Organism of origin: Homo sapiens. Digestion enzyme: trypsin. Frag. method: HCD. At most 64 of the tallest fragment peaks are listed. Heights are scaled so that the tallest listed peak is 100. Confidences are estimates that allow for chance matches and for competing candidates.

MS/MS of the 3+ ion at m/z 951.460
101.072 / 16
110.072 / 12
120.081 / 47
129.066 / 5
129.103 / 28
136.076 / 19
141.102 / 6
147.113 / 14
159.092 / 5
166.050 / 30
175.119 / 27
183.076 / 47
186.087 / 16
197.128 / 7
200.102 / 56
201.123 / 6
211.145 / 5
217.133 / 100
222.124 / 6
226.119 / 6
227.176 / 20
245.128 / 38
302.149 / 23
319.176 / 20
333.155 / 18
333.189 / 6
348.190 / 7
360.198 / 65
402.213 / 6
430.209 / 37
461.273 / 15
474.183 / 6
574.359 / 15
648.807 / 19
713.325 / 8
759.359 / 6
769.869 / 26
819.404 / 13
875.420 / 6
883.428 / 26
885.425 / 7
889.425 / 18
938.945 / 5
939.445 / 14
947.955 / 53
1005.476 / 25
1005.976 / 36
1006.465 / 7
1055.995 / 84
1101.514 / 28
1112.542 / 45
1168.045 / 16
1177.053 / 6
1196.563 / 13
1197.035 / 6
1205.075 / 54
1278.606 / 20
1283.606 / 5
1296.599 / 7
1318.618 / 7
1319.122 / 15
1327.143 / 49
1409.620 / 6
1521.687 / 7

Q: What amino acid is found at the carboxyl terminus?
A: Arginine (R)

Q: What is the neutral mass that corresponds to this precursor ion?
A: 2851.358 Da, from (m/z − 1.00728) × 3.

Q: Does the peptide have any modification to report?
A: No, none to report.

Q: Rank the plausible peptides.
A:
* AQPFGQLTDEQVIENAGEFFRDQGR | confident

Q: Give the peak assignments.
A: 101.072 is Q immonium, 120.081 is F immonium, 129.066 is AG internal, 175.119 is y1, 183.076 is b2-NH3, 186.087 is GQ internal, 200.102 is b2, 217.133 is PF-CO internal, 226.119 is QP internal, 245.128 is PF internal, 302.149 is PFG internal, 333.155 is FGQ internal, 360.198 is y3, 430.209 is QPFG internal, 474.183 is TDEQ internal, 648.807 is y11++, 713.325 is y12++, 769.869 is y13++, 819.404 is y14++, 883.428 is y15++, 938.945 is y16-H2O++, 939.445 is y16-NH3++, 947.955 is y16++, 1005.476 is y17++, 1005.976 is y17++ M+1, 1055.995 is y18++, 1112.542 is y19++, 1168.045 is y20-NH3++, 1196.563 is y21-NH3++, 1205.075 is y21++, 1278.606 is y22++, 1296.599 is y11, 1318.618 is y23-NH3++, 1319.122 is y23-NH3++ M+1, 1327.143 is y23++

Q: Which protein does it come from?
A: Epithelial discoidin domain-containing receptor 1 (DDR1, Q08345), residues 842 to 866.